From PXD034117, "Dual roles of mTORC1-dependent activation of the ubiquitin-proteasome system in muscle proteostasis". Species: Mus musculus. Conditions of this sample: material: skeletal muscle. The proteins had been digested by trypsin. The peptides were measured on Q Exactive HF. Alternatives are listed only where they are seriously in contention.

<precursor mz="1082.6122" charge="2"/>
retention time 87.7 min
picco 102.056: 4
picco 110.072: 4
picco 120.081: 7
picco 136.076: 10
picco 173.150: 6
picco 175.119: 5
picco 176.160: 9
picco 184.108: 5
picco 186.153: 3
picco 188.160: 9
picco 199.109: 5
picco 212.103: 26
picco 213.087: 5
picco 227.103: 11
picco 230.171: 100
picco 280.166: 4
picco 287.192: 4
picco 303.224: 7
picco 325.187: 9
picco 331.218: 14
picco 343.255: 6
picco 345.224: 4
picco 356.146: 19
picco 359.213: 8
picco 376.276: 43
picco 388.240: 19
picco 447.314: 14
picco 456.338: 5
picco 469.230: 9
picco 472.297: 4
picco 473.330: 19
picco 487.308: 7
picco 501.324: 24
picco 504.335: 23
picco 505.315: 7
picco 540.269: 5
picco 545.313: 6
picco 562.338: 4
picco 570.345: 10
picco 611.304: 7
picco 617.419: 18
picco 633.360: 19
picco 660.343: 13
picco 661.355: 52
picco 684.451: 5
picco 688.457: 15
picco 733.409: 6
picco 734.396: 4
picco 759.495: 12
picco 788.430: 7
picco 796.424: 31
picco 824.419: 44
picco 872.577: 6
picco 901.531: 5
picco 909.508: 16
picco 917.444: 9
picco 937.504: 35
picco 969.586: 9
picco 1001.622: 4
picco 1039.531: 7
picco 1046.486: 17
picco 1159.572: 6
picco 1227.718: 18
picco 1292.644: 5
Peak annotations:
ion	m/z
y1 +K(+229.16)	376.276
y2 +Q	504.335
y3 +L	617.419
y4 +A	688.457
y5 +A	759.495
y6 +L	872.577
y7 +E	1001.622
y9 +PE	1227.718
b1 +(+229.16)-T	331.218
b2 +G	388.240
b3 +L	501.324
b4 +C(+57.02)	661.355
b5 +Y	824.419
b6 +L	937.504
b9 +PEE	1292.644
y2-NH3	487.308
a1	303.224
a3	473.330
a4	633.360
a5	796.424
a6	909.508
int. PE-CO	199.109
int. PE	227.103
int. PEE	356.146
int. LPEE	469.230
int. PEELA	540.269
int. PEELAA	611.304
imm. E	102.056
imm. Y	136.076
intact tag	230.171
Ranking:
#1 (+229.16)-TGLC(+57.02)YLPEELAALQK(+229.16), near certain, 99%
Modifications: a TMT 6/10/11-plex tag on the N-terminus, carbamidomethylation on C4 and a TMT 6/10/11-plex tag on K15
Elemental formula: C92[13C]8H164N20[15N]2O28S
Calculated mass: 2163.2015 Da
Precursor mass error: +3.8 ppm
Stretches of unproven order: P7-E8